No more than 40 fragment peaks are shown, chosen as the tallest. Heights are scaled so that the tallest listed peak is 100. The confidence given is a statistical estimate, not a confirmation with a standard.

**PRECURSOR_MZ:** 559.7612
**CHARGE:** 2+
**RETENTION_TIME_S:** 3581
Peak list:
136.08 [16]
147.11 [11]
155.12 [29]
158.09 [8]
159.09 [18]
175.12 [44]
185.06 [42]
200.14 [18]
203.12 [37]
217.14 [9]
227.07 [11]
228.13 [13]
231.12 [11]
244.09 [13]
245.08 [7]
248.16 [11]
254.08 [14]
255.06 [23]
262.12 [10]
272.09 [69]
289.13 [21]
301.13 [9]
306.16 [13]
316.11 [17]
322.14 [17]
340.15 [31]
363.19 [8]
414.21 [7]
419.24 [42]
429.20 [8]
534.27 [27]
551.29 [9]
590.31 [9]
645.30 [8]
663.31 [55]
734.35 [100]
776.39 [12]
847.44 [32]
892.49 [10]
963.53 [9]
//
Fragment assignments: 734.35 = y6; 272.09 = b2; 663.31 = y5; 175.12 = y1; 419.24 = y3; 847.44 = y7; 534.27 = y4; 255.06 = b2-NH3; 289.13 = y2-NH3; 200.14 = internal NL-CO; 316.11 = internal AED; 254.08 = b2-H2O; 244.09 = a2; 306.16 = y2; 228.13 = internal NL; 227.07 = internal ED-H2O; 645.30 = y5-H2O; 429.20 = internal LAED; 158.09 = y1-NH3; 245.08 = internal ED
Match: [+42.0106]-DNLAEDIMR
Reliability: 99%
Mods: acetylation on the N-terminus
Chemical formula: C45H75N13O18S
Monoisotopic mass: 1117.5074 Da
Mass error: +0.4 ppm
Cleavages seen: 7 of 8
Protein match: Vimentin (VIM, P08670)
Observed mass: 1117.508 Da

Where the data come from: organism=Homo sapiens. Conditions of this sample: clinical group: histologically normal; time: fetal; material: gut; extract: SDS-PAGE gel protein fractionation; method: gel fractionation, LTQ Orbitrap Velos; fraction: 13. Proteolytic enzyme: trypsin. Dissociation method: HCD.